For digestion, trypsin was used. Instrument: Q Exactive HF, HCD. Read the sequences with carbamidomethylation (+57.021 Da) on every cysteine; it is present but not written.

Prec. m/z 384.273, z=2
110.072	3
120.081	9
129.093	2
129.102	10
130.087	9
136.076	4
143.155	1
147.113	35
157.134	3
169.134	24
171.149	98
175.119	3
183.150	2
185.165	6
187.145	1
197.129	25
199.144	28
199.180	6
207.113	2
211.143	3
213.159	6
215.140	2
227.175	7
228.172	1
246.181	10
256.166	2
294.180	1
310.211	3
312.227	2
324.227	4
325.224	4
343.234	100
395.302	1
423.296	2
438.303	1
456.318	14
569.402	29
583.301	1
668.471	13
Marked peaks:
  147.113 y1
  246.181 y2
  343.234 y3
  456.318 y4
  569.402 y5
  668.471 y6
  199.144 b2
  312.227 b3
  129.102 y1-H2O
  130.087 y1-NH3
  228.172 y2-H2O
  325.224 y3-H2O
  171.149 a2
  169.134 internal PV-CO
  183.150 internal LP-CO
  185.165 internal VL-CO
  197.129 internal PV
  199.180 internal LL-CO
  211.143 internal LP
  213.159 internal VL
  227.175 internal LL
  310.211 internal LPV
  324.227 internal LLP
  423.296 internal VLLP
Plausible peptides:
#1 VVLLPVK, near certain, 99%
Calculated monoisotopic mass: 766.5317 Da | Share of listed intensity explained: 92% | Bonds covered: 6 of 6 | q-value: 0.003 | Neutral mass: 766.531 Da | Termini: one end was not made by the enzyme